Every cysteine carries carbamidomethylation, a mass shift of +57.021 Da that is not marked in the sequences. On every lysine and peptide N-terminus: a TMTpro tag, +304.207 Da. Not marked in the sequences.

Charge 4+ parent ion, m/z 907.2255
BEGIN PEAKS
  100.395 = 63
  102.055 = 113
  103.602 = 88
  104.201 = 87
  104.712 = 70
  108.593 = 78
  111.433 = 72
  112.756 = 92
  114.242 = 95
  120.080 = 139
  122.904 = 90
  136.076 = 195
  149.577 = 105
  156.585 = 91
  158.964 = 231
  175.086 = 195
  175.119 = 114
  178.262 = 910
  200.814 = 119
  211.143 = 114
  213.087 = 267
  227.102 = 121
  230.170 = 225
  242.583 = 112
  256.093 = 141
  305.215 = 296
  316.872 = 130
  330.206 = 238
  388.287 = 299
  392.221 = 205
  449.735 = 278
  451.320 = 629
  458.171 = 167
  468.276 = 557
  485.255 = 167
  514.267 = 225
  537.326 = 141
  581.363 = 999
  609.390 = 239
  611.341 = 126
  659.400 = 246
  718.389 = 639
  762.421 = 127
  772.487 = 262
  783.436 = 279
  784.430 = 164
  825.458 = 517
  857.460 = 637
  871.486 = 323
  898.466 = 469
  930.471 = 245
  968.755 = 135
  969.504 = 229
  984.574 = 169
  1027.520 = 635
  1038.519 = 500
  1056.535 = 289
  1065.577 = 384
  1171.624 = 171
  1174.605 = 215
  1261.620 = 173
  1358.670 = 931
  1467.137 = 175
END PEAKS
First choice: YLW[+15.9949]DASVEPDPEKIPSFPPDLGFPER (prob. 90%)
Modified residues: oxidation on W3 | Molecular formula: C157[13C]14H251N33[15N]4O49 | Theoretical neutral mass: 3624.8637 Da | Error: +2.5 ppm | Matched intensity: 59% | Bonds covered: 15 of 25 | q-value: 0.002 | Protein: NADH dehydrogenase [ubiquinone] 1 beta subcomplex subunit 7 (Ndufb7, Q9CR61) | Residues: 9-34 | Organism: Mus musculus | Precursor neutral mass: 3624.873 Da | Stretches of unproven order: V7-E8, P9-D10, P11-I14, P19-D20, L21-E25
Peaks accounted for: 102.055 immonium E, 120.080 immonium F, 136.076 immonium Y, 175.119 y1, 211.143 int(IP), 213.087 int(PD), 227.102 int(EP), 305.215 tag ion, 468.276 b1, 514.267 y9^2, 581.363 b2, 718.389 y6, 772.487 int(PEKI), 783.436 b3, 857.460 y20^3, 871.486 int(PDPEK), 898.466 b4, 930.471 y8, 969.504 b5, 984.574 int(PDPEKI), 1027.520 y9, 1038.519 b6-H2O, 1056.535 b6, 1065.577 y16^2, 1171.624 y18^2, 1174.605 y10, 1261.620 y11, 1358.670 y12

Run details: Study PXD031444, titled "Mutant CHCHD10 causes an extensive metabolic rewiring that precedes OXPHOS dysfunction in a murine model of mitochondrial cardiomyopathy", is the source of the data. organism=Mus musculus. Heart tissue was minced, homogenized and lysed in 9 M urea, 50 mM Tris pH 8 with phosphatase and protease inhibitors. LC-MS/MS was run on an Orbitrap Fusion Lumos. Sample conditions: material: heart. Peptides were produced with trypsin as the protease. The instrument in this experiment was Orbitrap Fusion Lumos; ions were fragmented by HCD.